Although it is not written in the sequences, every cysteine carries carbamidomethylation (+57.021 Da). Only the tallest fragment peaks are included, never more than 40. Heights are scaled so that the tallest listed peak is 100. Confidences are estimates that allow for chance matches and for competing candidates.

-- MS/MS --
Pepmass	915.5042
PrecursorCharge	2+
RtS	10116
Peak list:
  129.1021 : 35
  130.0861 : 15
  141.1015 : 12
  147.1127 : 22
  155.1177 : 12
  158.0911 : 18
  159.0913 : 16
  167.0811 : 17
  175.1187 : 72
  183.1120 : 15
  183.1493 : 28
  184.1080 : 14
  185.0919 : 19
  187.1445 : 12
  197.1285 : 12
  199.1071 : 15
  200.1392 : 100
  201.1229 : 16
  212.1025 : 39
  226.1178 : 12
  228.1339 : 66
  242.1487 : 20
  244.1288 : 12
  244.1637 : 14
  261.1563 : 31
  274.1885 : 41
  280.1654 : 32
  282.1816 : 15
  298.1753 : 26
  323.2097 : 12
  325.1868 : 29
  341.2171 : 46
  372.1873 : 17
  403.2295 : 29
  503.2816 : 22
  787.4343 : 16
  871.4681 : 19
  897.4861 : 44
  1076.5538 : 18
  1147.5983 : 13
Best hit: NLLQTLATSTGNILENK
Conf.: firm, 99%
PTMs: none | Matched intensity: 44% | Backbone bonds with an ion: 8 of 16 | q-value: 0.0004 | Precursor neutral mass: 1828.994 Da
Peaks accounted for: a2 at 200.14; b2 at 228.13; b3 at 341.22; y1-H2O at 129.10; y2 at 261.16; y4 at 503.28; y1 at 147.11; internal LQ at 242.15; y10 at 1076.55; y3-H2O at 372.19; y7 at 787.43; y1-NH3 at 130.09; y11 at 1147.60; y2-NH3 at 244.13; b3-H2O at 323.21

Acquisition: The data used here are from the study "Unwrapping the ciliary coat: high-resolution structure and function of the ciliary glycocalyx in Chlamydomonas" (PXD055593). organism=Chlamydomonas reinhardtii. The sample: strain: M32; genotype: wild type; material: isolated cilia. Protease for the digest: trypsin. The instrument was Q Exactive HF, and the fragmentation method was HCD.